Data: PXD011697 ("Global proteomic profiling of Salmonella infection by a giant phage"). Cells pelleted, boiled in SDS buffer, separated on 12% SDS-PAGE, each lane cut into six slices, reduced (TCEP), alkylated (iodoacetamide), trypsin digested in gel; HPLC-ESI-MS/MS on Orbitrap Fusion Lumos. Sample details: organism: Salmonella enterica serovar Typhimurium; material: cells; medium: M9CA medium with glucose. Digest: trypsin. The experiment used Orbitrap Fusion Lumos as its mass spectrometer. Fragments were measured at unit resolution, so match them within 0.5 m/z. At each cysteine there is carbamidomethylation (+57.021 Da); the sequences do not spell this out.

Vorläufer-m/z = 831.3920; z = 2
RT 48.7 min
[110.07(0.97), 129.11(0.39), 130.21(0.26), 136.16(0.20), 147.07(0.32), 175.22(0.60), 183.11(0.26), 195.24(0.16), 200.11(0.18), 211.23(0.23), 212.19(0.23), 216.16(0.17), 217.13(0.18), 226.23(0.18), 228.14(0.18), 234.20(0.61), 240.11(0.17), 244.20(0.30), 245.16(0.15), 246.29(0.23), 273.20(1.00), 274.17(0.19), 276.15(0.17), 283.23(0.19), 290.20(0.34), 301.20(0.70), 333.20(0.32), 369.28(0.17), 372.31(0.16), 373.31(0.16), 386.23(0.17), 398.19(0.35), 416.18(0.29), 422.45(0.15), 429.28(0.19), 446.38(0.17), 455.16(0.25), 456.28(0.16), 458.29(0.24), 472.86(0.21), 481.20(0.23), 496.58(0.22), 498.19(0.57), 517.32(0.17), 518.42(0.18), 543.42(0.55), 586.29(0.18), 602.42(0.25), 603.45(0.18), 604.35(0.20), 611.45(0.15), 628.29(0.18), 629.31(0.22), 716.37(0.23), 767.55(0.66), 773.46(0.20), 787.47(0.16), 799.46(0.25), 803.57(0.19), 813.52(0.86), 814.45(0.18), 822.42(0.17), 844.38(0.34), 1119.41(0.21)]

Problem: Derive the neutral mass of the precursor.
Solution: In daltons, 1660.769, from (m/z − 1.00728) × 2.

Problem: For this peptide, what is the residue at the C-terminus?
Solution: It is lysine (K).

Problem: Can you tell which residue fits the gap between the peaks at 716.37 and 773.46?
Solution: Taking the difference yields 57.09, in agreement with glycine (G), residue mass 57.02.

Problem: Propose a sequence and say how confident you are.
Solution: HYDWNGAM(ox)QPLVSK
How sure: secure, 99%

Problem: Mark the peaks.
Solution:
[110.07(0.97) unknown, 129.11(0.39) y1-H2O, 130.21(0.26) unknown, 136.16(0.20) imm Y, 147.07(0.32) y1, 175.22(0.60) unknown, 183.11(0.26) unknown, 195.24(0.16) unknown, 200.11(0.18) unknown, 211.23(0.23) unknown, 212.19(0.23) unknown, 216.16(0.17) y2-H2O, 217.13(0.18) y2-NH3, 226.23(0.18) unknown, 228.14(0.18) unknown, 234.20(0.61) y2, 240.11(0.17) unknown, 244.20(0.30) unknown, 245.16(0.15) unknown, 246.29(0.23) unknown, 273.20(1.00) a2, 274.17(0.19) unknown, 276.15(0.17) unknown, 283.23(0.19) b2-H2O, 290.20(0.34) unknown, 301.20(0.70) b2, 333.20(0.32) y3, 369.28(0.17) unknown, 372.31(0.16) unknown, 373.31(0.16) unknown, 386.23(0.17) unknown, 398.19(0.35) b3-H2O, 416.18(0.29) b3, 422.45(0.15) unknown, 429.28(0.19) y4-NH3, 446.38(0.17) y4, 455.16(0.25) unknown, 456.28(0.16) unknown, 458.29(0.24) unknown, 472.86(0.21) unknown, 481.20(0.23) unknown, 496.58(0.22) unknown, 498.19(0.57) unknown, 517.32(0.17) unknown, 518.42(0.18) unknown, 543.42(0.55) y5, 586.29(0.18) unknown, 602.42(0.25) b4, 603.45(0.18) unknown, 604.35(0.20) unknown, 611.45(0.15) unknown, 628.29(0.18) unknown, 629.31(0.22) unknown, 716.37(0.23) b5, 767.55(0.66) unknown, 773.46(0.20) b6, 787.47(0.16) unknown, 799.46(0.25) unknown, 803.57(0.19) unknown, 813.52(0.86) unknown, 814.45(0.18) unknown, 822.42(0.17) precursor-H2O^2+, 844.38(0.34) b7, 1119.41(0.21) b9]